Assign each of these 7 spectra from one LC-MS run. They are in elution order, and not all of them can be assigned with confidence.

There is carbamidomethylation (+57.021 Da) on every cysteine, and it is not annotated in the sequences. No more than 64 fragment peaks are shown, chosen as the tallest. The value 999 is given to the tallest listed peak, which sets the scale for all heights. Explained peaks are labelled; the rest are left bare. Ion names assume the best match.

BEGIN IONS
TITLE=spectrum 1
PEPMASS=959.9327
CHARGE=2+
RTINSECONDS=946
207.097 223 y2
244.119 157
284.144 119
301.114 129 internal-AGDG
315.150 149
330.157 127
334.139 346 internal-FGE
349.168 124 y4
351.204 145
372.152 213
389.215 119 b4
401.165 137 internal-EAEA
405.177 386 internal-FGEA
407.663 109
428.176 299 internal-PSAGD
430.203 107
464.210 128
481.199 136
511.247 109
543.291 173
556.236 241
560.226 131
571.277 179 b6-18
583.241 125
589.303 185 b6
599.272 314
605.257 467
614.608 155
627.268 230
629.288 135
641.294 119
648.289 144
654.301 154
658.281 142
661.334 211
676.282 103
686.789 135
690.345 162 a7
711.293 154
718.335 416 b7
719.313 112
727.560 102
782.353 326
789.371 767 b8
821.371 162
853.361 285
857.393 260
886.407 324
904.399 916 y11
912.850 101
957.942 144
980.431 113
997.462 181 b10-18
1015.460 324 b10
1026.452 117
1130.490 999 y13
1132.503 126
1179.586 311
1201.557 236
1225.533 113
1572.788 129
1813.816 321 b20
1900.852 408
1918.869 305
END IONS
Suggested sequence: AIFGEAEAPEPSAGDGAAATS
Probability correct: 0.90
Chemical formula: C81H123N21O33; Bond coverage: 8 of 20; Source protein: Bacteriorhodopsin (bop, P02945); Position in protein: 241-261; Species: Halobacterium salinarum; Specificity: one end was not made by the enzyme

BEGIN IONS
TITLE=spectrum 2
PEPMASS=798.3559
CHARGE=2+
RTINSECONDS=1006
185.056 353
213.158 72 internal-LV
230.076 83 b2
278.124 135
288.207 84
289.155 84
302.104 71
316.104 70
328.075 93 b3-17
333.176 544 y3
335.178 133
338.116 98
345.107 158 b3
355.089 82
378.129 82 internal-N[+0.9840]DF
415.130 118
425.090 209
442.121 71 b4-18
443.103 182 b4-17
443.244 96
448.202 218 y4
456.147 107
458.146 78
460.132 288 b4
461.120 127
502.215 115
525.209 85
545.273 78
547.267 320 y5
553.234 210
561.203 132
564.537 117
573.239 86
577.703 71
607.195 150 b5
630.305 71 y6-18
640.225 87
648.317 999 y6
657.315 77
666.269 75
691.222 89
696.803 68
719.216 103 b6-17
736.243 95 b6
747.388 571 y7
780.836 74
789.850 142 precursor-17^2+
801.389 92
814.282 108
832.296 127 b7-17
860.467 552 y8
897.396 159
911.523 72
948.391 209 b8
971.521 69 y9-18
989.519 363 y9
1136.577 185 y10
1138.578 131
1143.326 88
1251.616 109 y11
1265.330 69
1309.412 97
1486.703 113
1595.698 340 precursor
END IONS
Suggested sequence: DNN[+0.9840]DFELVTVDGEK
Probability correct: 0.70
Runners-up: DN[+0.9840]NDFELVTVDGEK (confidence 0.25)
Same sequence; the site is what is uncertain.
Source protein: Cell surface glycoprotein (csg, P0DME1); Position in protein: 454-467; Species: Halobacterium salinarum

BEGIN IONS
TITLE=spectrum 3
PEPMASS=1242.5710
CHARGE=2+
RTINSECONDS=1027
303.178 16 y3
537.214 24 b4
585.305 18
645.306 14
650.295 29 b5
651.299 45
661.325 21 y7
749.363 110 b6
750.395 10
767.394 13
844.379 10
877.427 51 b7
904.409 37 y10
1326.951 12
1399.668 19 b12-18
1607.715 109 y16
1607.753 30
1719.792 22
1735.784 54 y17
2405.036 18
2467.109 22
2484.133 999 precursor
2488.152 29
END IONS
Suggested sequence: NFM[+15.9949]QLVQPDNTIYGGETAAN[+0.9840]GAR
Probability correct: 0.85
Chemical formula: C105H162N30O38S; Bond coverage: 7 of 22

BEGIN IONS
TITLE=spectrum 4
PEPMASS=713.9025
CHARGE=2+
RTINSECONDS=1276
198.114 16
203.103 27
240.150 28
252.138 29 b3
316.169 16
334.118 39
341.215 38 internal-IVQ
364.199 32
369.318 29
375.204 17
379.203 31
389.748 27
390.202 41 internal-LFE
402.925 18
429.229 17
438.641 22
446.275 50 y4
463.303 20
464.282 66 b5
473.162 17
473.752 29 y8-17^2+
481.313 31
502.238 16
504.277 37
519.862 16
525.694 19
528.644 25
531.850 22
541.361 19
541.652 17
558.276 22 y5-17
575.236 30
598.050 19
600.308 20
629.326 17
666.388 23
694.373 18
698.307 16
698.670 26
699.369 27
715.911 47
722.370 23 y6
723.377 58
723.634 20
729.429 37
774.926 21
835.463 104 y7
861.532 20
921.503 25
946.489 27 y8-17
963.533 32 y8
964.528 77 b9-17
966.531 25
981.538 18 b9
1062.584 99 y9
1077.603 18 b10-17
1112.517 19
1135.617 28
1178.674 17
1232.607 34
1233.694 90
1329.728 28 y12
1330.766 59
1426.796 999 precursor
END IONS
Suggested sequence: PPGIVQLFEIGTR
Probability correct: 0.99
Chemical formula: C66H107N17O18; Bond coverage: 7 of 12; Source protein: ABC-type transport system periplasmic substrate-binding protein (Probable substrateglycerol-3-phosphate) (ugpB, Q9HHQ8); Position in protein: 105-117; Species: Halobacterium salinarum; Specificity: one end was not made by the enzyme

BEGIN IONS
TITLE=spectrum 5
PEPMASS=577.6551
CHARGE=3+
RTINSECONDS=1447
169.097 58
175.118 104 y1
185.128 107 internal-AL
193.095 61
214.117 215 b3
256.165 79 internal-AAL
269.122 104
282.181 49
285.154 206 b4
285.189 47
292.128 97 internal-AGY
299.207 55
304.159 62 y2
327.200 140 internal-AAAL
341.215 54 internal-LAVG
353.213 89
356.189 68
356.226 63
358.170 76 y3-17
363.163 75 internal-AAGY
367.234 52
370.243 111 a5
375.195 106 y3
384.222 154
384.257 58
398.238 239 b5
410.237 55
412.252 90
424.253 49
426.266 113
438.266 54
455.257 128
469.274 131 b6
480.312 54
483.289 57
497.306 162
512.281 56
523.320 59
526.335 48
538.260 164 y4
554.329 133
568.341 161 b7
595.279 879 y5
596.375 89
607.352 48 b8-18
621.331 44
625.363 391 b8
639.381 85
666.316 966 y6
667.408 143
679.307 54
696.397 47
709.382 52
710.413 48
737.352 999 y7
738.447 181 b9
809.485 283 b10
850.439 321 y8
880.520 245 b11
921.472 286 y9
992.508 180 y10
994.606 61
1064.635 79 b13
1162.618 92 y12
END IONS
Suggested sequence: AAAALAVGLAALAAGYAER via the M+1 peak
Probability correct: 0.99
Chemical formula: C77H128N22O23; Bond coverage: 16 of 18; Source protein: A-type ATP synthase subunit K (atpK, A0A510N8H7); Position in protein: 26-44; Species: Halobacterium salinarum

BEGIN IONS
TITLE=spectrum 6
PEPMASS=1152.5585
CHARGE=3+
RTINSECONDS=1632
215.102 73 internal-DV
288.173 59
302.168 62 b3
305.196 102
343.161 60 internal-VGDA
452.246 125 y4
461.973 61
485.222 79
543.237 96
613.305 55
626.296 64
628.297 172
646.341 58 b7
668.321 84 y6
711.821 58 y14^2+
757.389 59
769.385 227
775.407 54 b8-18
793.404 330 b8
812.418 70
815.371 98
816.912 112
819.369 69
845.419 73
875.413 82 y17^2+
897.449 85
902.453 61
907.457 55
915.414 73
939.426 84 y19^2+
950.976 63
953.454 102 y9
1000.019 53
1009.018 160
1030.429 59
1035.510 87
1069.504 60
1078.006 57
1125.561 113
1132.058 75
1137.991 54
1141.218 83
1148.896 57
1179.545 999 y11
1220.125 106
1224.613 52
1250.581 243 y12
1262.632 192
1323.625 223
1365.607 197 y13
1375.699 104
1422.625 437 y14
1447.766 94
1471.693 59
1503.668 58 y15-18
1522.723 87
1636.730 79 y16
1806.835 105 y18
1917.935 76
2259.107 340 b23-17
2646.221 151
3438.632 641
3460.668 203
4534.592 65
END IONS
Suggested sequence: LSTSGSLFPLQM[+15.9949]LADAGLDVGDAPEGEVTDFTGK via the M+1 peak
Probability correct: 0.85
Chemical formula: C150H236N36O55S; Bond coverage: 14 of 33; Source protein: ABC-type transport system periplasmic substrate-binding protein (Probable substratephosphate/phosphonate) (hpb, Q9HNI7); Position in protein: 151-184; Species: Halobacterium salinarum

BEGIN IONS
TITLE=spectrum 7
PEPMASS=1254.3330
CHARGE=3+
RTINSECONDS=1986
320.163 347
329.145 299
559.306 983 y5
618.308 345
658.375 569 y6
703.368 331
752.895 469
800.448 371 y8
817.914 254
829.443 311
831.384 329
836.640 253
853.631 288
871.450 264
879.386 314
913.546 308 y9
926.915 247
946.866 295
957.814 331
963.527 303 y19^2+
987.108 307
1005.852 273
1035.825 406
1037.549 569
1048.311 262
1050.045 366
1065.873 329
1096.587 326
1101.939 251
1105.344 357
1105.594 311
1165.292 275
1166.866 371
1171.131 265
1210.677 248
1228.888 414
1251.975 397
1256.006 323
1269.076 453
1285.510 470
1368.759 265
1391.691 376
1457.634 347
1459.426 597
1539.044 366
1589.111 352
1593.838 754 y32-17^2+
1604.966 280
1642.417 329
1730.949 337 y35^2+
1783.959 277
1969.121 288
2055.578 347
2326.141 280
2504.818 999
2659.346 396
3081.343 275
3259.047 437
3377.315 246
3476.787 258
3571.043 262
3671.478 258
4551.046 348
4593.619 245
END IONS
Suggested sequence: TPTIGSYLAAGAM[+15.9949]IGVMALPTVVTISEDALAAVPESVK via the M+1 peak
Probability correct: 0.40
Runners-up: TPTIGSYLAAGAMIGVM[+15.9949]ALPTVVTISEDALAAVPESVK via the M+1 peak (confidence 0.20)
Same sequence; the site is what is uncertain.

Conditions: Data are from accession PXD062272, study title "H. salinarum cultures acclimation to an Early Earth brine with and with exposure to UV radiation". Species sampled: Halobacterium salinarum NRC-1. Cell envelopes isolated by ultracentrifugation and sucrose gradient; proteins isolated by methanol/chloroform/water extraction, then reduced, alkylated, trypsin-digested and C18-desalted; reversed-phase UHPLC on ESI-Q-TOF (maXis II), positive mode, data-dependent MS/MS. Sample conditions: strain: NRC-1; material: cell envelope extract; extract: cell envelope proteins, tryptic digest. The proteins underwent trypsin digestion. Tandem mass spectra were obtained on maXis.